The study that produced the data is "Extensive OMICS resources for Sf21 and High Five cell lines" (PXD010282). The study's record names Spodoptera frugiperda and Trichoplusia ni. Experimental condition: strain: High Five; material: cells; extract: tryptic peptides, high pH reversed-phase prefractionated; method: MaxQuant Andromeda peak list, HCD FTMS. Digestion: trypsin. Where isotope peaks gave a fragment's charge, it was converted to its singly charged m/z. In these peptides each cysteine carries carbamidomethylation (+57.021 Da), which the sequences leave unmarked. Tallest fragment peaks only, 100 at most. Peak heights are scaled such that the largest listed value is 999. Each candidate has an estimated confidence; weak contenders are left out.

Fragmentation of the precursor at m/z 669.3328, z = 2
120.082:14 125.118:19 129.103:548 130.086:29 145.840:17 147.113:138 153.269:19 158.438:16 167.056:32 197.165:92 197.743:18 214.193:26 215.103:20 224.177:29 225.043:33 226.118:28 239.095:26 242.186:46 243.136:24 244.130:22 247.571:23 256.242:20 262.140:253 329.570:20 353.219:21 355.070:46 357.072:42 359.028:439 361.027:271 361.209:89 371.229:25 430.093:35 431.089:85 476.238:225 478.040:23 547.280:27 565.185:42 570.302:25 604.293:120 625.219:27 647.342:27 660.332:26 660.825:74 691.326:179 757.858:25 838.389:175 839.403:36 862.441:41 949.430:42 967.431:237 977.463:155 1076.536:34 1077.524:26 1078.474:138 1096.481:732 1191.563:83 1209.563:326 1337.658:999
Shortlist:
- KIEEFSGAN(deam)VDK (confident, 99%)
Modified residues: deamidation on N9; Formula: C58H92N14O22; Explained intensity: 77%; Bond coverage: 11 of 11; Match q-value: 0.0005; Precursor neutral mass: 1336.651 Da; Residues the ladder does not order: none
What each peak is:
imm. F	120.08
y1-H2O	129.10
y1-NH3	130.09
y1	147.11
a2	214.19
internal-N(deam)V	215.10
b2-H2O	224.18
b2	242.19
internal-IE	243.14
y2-H2O	244.13
y2	262.14
b3-H2O	353.22
y3	361.21
b3	371.23
y4	476.24
y5	547.28
y6	604.29
b5	647.34
prec-H2O^2+	660.33
prec-NH3^2+	660.83
y7	691.33
y8	838.39
b8	862.44
y9-H2O	949.43
y9	967.43
b9	977.46
b10	1076.54
y10-H2O	1078.47
y10	1096.48
b11	1191.56
y11	1209.56
prec	1337.66